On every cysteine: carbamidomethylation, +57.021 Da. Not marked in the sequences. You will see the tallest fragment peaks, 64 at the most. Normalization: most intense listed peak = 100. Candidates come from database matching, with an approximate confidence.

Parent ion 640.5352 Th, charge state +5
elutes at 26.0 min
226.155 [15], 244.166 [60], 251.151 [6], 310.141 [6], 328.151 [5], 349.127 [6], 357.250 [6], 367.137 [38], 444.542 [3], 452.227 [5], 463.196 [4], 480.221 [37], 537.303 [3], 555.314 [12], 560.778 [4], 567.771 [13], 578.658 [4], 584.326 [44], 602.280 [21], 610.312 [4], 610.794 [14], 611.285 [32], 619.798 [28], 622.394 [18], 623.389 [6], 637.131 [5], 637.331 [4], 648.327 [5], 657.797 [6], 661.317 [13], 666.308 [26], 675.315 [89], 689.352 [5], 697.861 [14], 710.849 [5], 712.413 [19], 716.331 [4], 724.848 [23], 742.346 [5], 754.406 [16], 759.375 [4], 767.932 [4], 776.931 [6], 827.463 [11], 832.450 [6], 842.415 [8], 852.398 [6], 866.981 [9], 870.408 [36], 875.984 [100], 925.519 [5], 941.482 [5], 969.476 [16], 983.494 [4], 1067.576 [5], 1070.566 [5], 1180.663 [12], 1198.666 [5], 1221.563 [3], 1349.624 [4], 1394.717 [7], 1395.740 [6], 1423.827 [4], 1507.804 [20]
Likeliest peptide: DNHIPERAGSGSQVPTEPKKLEENEVIPK (prob. 0.90)
Calculated mass: 3197.6317 Da
Mass error: +2.5 ppm
Taxon: Homo sapiens
Matched peaks:
ion	m/z
y15++	875.984
b13++	675.315
y2	244.166
y15+++	584.326
b3	367.137
b4	480.221
b12++	611.285
b13-H2O++	666.308
b14++	724.848
b12-H2O++	602.280
y12++	712.413
y2-H2O	226.155
b11++	567.771
y10-H2O	1180.663
y14++	827.463
y15-H2O++	866.981
y3	357.250
b3-H2O	349.127
internal PTE-H2O	310.141
internal HI	251.151
y13++	776.931
y9	1070.566
internal PTE	328.151
precursor-NH3^5	637.131
a4	452.227
y16++	925.519
y10	1198.666
b14-NH3++	716.331
b4-NH3	463.196
y13-H2O++	767.932
precursor-NH3^5 13C	637.331
y12	1423.827
b13	1349.624
b12	1221.563

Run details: Biological source: Homo sapiens. Experimental condition: material: breast milk. Fragmentation | HCD.